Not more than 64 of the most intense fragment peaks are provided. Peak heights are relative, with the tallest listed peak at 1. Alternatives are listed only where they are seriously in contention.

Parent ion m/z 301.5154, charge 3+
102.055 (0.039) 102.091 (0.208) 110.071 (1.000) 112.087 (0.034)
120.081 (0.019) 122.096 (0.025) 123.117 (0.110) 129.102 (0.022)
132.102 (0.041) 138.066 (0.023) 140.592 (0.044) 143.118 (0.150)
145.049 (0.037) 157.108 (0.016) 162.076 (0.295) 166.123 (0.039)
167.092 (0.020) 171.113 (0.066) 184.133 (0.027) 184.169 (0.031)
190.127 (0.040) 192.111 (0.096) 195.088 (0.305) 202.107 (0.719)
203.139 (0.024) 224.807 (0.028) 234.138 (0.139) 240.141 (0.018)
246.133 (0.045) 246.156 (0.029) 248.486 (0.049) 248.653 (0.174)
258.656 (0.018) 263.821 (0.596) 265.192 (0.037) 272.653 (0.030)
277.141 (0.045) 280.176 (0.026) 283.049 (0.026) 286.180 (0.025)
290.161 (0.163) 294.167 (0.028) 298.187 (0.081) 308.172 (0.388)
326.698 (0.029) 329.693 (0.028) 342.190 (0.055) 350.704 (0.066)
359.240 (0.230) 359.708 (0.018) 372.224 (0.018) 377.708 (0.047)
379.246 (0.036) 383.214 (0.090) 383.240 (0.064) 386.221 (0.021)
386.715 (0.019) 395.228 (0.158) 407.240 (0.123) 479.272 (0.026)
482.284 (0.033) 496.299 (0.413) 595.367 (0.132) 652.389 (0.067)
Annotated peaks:
ion	m/z
immonium H	110.071
immonium R-NH3	112.087
y1	132.102
GI-CO internal	143.118
a2	167.092
GI internal	171.113
b2	195.088
y2	203.139
y4-NH3++	240.141
y4++	248.653
b5++	272.653
a3	280.176
b3-H2O	290.161
HR internal	294.167
y5++	298.187
b3	308.172
b6-NH3++	342.190
b6++	350.704
y3	359.240
b7-NH3++	377.708
a4	379.246
y7++	383.240
b7++	386.221
b4	407.240
y4-NH3	479.272
y4	496.299
y5	595.367
Possible peptides: {"HGIVHRAL": 0.99}
Modifications: none
Chemical formula: C40H67N15O9
Calculated mass: 901.5246 Da
Precursor error: -0.3 ppm
Cleavages seen: 7 of 7
Protein: TBC domain-containing protein kinase-like protein (TBCK, Q8TEA7)
Location: 110-117
Measured neutral mass: 901.524 Da
Order not shown by the fragments: none

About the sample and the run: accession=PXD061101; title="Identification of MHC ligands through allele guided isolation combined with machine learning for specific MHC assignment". The sample material stems from Homo sapiens. Conditions of this sample: strain: LP-1; material: cell line MHC class I immunopeptides; extract: 35% acetonitrile C18 elution. The spectra come from peptides that were not subjected to protease digestion. Fragment spectra were generated by HCD and measured on Q Exactive.